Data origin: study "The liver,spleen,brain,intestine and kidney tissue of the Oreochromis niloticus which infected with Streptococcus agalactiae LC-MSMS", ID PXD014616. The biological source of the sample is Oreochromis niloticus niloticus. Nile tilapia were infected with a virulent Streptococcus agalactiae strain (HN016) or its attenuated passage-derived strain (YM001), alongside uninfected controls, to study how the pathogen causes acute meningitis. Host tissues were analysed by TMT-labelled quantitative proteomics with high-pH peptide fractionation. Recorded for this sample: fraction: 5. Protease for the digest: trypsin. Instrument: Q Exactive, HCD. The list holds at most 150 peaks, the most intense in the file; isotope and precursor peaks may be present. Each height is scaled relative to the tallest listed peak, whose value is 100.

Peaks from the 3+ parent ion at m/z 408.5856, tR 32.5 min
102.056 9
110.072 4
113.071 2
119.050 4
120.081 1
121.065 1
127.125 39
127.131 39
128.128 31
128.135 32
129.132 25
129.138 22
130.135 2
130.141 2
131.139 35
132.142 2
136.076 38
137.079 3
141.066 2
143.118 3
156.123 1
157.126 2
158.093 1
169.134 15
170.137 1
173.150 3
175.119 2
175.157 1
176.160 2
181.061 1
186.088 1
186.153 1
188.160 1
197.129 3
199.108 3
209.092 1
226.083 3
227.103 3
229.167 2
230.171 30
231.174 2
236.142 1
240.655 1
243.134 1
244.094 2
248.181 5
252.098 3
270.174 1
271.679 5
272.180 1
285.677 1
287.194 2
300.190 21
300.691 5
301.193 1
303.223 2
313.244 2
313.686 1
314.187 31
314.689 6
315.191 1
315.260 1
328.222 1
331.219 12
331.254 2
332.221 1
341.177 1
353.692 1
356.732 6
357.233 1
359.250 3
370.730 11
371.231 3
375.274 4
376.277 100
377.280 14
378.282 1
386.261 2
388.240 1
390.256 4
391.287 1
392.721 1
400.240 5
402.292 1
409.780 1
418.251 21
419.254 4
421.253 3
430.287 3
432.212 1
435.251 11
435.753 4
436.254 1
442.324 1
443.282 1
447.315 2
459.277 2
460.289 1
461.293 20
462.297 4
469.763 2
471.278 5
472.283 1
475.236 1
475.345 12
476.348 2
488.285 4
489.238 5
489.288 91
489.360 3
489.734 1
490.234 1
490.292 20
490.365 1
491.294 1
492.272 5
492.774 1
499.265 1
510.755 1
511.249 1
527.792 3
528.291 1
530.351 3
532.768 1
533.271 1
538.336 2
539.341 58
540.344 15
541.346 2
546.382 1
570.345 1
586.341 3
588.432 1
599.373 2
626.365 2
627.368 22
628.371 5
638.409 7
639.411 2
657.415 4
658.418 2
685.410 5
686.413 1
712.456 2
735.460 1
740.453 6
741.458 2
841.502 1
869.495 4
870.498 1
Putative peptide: (+229.16)-TSAPVYK(+229.16) [very strong, 99%]
Modifications: a TMT 6/10/11-plex tag on the N-terminus and a TMT 6/10/11-plex tag on K7; Calculated mass: 1222.7327 Da; Precursor error: +1.8 ppm; Matched intensity: 68%; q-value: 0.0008; Protein: Keratin 18a, tandem duplicate 1 (krt18a.1, I3JRH6); Residues: 42-48; Precursor neutral mass: 1222.735 Da; Order not fixed by the main ion series: none
Assignments: 376.277 -> y1, 539.341 -> y2, 270.174 -> y2^2, 638.409 -> y3, 735.460 -> y4, 331.219 -> b1, 418.251 -> b2, 489.288 -> b3, 586.341 -> b4, 685.410 -> b5, 359.250 -> y1-17, 400.240 -> b2-18, 471.278 -> b3-18, 303.223 -> a1, 390.256 -> a2, 461.293 -> a3, 657.415 -> a5, 169.134 -> int. PV-28, 197.129 -> int. PV, 136.076 -> immonium Y, 230.171 -> cleaved tag, 127.125 -> reporter, 127.131 -> reporter, 128.128 -> reporter, 128.135 -> reporter, 129.132 -> reporter, 129.138 -> reporter, 130.135 -> reporter, 130.141 -> reporter, 131.139 -> reporter, 132.142 -> reporter M+1, 137.079 -> immonium Y M+1, 170.137 -> int. PV-28 M+1, 231.174 -> cleaved tag M+1, 332.221 -> b1 M+1, 377.280 -> y1 M+1, 378.282 -> y1 M+2, 419.254 -> b2 M+1, 462.297 -> a3 M+1, 472.283 -> b3-18 M+1, 540.344 -> y2 M+1, 541.346 -> y2 M+2, 639.411 -> y3 M+1, 658.418 -> a5 M+1, 686.413 -> b5 M+1